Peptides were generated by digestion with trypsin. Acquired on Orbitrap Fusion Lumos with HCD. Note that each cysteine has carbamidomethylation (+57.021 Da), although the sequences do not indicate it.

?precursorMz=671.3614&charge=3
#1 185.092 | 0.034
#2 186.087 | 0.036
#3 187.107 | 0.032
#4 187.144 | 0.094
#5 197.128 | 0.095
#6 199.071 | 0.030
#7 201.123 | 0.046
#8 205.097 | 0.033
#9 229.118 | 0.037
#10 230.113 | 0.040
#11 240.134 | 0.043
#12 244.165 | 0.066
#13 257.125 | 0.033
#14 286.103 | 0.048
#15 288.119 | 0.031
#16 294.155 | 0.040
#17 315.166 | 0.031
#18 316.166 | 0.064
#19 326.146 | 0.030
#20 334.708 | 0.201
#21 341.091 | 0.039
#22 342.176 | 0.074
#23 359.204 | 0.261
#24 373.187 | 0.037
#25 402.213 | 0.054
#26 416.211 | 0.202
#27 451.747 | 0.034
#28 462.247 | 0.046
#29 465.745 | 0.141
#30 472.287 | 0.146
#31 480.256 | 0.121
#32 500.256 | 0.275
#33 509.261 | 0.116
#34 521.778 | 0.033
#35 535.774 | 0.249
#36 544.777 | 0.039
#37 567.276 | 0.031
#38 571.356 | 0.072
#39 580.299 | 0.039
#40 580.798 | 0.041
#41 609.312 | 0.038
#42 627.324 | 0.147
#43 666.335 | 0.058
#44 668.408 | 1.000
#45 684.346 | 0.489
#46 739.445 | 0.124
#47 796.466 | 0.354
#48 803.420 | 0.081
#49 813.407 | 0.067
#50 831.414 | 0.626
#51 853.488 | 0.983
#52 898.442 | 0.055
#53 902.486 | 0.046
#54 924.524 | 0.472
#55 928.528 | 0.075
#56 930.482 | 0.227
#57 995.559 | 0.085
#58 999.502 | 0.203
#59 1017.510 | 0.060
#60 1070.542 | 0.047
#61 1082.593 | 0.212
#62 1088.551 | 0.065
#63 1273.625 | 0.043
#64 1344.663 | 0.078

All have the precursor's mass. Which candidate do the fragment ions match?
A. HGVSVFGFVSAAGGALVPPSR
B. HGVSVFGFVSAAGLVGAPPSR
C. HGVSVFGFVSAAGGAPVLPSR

C fits best.

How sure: 99%
Fragment annotation: 668.41 -> y6+ | 853.49 -> y9+ | 831.41 -> b8+ | 684.35 -> b7+ | 924.52 -> y10+ | 796.47 -> y8+ | 500.26 -> b10-H2O++ | 359.20 -> y3+ | 535.77 -> b11-H2O++ | 930.48 -> b9+ | 1082.59 -> y12+ | 999.50 -> b10-H2O+ | 416.21 -> b8++ | 334.71 -> y6++ | 627.32 -> b6+ | 472.29 -> y4+ | 465.75 -> b9++ | 739.45 -> y7+ | 480.26 -> b5+ | 509.26 -> b10++ | 197.13 -> internal-PV | 995.56 -> y11+ | 803.42 -> a8+ | 1344.66 -> b15+ | 342.18 -> y3-NH3+ | 571.36 -> y5+ | 813.41 -> b8-H2O+ | 1088.55 -> b11+ | 1017.51 -> b10+ | 666.34 -> b7-H2O+ | 1070.54 -> b11-H2O+ | 902.49 -> a9+ | 462.25 -> b5-H2O+ | 1273.63 -> b14+ | 580.80 -> b12++ 13C | 294.16 -> b3+ | 230.11 -> internal-SAA | 544.78 -> b11++ | 580.30 -> b12++ | 609.31 -> b6-H2O+ | 186.09 -> internal-AGG | 185.09 -> internal-PS | 205.10 -> internal-FG | 257.13 -> internal-AAGG | 187.11 -> internal-VS